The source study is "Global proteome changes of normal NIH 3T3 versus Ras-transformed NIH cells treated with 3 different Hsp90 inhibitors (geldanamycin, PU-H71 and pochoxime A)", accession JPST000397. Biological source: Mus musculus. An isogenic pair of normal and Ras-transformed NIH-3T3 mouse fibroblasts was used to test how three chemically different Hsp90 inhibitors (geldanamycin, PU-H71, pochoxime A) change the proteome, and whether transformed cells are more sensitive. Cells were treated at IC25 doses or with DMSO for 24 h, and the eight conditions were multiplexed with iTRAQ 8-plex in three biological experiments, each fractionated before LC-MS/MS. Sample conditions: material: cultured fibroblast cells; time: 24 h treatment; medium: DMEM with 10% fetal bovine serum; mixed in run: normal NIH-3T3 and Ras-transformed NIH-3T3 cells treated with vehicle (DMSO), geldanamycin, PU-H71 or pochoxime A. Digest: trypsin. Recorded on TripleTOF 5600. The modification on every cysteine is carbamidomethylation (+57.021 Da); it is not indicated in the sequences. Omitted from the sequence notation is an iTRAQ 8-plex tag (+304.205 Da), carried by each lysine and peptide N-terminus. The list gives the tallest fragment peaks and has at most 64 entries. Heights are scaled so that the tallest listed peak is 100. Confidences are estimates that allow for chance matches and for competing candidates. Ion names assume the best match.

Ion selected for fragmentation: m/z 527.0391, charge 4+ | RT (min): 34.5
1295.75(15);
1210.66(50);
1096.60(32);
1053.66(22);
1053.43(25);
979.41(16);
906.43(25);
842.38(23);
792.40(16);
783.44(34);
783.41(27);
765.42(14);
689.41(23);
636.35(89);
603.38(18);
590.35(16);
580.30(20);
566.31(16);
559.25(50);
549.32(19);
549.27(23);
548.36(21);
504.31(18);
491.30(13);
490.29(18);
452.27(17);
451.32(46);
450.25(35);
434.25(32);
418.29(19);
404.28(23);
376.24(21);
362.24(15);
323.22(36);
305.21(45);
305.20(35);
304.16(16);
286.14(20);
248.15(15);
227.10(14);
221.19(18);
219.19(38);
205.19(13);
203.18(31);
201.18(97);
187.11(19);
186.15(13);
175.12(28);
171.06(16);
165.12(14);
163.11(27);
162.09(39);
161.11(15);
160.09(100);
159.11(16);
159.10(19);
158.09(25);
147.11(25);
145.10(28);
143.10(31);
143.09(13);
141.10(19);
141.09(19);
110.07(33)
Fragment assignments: y1+ +R 175.12 | y3+ +QF 450.25 | y4+ +V 549.32 | y5+ +S 636.35 | y6+ +F 783.41 | b1+ +E 434.25 | b3++ +DK 491.30 | y6-H2O+ 765.42
Matches:
  EDKNNLFSVQFR, 90%
Modified residues: only the fixed ones; Calculated mass: 2104.1527 Da; Intensity explained: 15%; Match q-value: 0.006; Organism: Mus musculus; Measured neutral mass: 2104.127 Da; Order not shown by the fragments: D2-K3, N4-L6, Q10-F11